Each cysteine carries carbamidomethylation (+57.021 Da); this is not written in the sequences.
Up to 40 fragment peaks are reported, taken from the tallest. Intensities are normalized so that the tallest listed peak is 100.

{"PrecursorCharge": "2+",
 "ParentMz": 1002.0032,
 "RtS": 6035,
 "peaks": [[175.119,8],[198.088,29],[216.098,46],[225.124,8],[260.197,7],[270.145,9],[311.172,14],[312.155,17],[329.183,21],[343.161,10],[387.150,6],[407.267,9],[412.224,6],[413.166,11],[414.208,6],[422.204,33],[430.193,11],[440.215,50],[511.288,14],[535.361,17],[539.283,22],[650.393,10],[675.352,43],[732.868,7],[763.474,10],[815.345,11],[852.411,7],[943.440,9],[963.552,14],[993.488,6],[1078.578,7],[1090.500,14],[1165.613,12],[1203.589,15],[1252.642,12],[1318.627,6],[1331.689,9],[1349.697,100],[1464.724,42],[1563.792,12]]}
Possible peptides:
* [Gln->pyro-Glu]-QLSQVDPSSDAELDKFIK, 99%
Modifications: cyclisation to pyroglutamate on the N-terminus | Formula: C88H139N21O32 | Calculated mass: 2001.9895 Da | Precursor mass error: +1.2 ppm | Matched intensity: 85% | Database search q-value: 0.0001 | From protein: Cytosolic juvenile hormone binding protein 36 kDa subunit (cJHBP, Q9U557) | Protein positions: 261-278 | Neutral mass: 2001.992 Da | Residues whose order the peaks leave open: Q1-L2, A11-E12, I17-K18
Identified fragments:
mz,ion
260.197,y2 +IK
407.267,y3 +F
535.361,y4 +K
650.393,y5 +D
763.474,y6 +L
963.552,y8 +AE
1078.578,y9 +D
1165.613,y10 +S
1252.642,y11 +S
1349.697,y12 +P
675.352,y12^2
1464.724,y13 +D
732.868,y13^2
1563.792,y14 +V
225.124,b2 +[Gln->pyro-Glu]-QL
312.155,b3 +S
440.215,b4 +Q
539.283,b5 +V
1331.689,y12-18
422.204,b4-18
511.288,a5
993.488,p-17^2
198.088,int SQ-18
216.098,int SQ
311.172,int LSQ-18
329.183,int LSQ
343.161,int QVD
387.150,int DPSS
430.193,int SQVD

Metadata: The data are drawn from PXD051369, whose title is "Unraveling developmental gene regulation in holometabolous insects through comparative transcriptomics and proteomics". Biological source: Bombyx mori. Recorded for this sample: material: whole animal; time: egg, freshly laid (white); stage: egg. Digested with trypsin. Fragmentation was carried out by HCD, with Orbitrap Exploris 480 as the instrument.